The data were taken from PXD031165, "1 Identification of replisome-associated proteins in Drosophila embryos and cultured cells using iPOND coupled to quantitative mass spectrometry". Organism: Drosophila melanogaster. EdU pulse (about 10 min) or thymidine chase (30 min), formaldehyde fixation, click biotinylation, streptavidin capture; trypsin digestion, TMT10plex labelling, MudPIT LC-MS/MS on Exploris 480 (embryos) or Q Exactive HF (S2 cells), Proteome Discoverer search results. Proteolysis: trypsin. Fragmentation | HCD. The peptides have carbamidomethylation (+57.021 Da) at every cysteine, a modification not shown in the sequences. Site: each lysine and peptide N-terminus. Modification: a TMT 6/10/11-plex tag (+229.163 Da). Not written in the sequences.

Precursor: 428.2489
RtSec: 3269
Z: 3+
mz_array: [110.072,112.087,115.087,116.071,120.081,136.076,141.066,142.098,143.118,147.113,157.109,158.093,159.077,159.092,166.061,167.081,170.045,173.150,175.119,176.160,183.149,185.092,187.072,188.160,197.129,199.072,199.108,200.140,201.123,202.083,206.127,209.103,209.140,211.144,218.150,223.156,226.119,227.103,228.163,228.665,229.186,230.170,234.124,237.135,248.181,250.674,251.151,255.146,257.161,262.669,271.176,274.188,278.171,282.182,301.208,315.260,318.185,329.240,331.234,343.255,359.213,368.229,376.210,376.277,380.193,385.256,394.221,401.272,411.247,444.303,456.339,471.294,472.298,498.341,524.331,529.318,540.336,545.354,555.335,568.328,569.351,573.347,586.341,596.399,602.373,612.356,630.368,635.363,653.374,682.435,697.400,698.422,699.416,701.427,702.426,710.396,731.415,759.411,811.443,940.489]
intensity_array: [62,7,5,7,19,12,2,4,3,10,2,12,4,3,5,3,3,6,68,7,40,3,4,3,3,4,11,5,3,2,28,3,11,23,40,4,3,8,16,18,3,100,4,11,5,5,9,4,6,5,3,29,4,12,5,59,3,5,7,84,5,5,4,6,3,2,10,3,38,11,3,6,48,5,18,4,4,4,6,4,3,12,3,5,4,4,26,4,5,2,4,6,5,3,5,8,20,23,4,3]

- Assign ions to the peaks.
  175.119 (y1 +R), 274.188 (y2 +V), 411.247 (y3 +H), 206.127 (y3++), 524.331 (y4 +L), 262.669 (y4++), 653.374 (y5 +E), 710.396 (y6 +G), 811.443 (y7 +T), 940.489 (y8 +E), 343.255 (b1 +L), 472.298 (b2 +E), 573.347 (b3 +T), 630.368 (b4 +G), 759.411 (b5 +E), 157.109 (y1-H2O), 158.093 (y1-NH3), 257.161 (y2-NH3), 394.221 (y3-NH3), 635.363 (y5-H2O), 318.185 (y5-H2O++), 555.335 (b3-H2O), 612.356 (b4-H2O), 315.260 (a1), 444.303 (a2), 545.354 (a3), 602.373 (a4), 731.415 (a5), 141.066 (internal TG-H2O), 159.077 (internal TG), 187.072 (internal GE), 209.140 (internal HV-CO), 223.156 (internal LH-CO), 237.135 (internal HV), 251.151 (internal LH), 380.193 (internal ELH), 110.072 (imm H), 112.087 (imm R-NH3), 230.170 (intact tag)

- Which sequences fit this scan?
  LETGELHVR
Match probability: 0.99
Runners-up: -

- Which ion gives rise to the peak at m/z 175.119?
  m/z 175.119 is due to y1, that is, the last residue (R), charge 1+.

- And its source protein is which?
  tRNA (32-2'-O)-methyltransferase regulator THADA (THADA, Q9VWB9), residues 1137 to 1145.

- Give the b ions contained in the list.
  b1, b2, b3, b4 and b5.

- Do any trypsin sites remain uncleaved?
  It has none.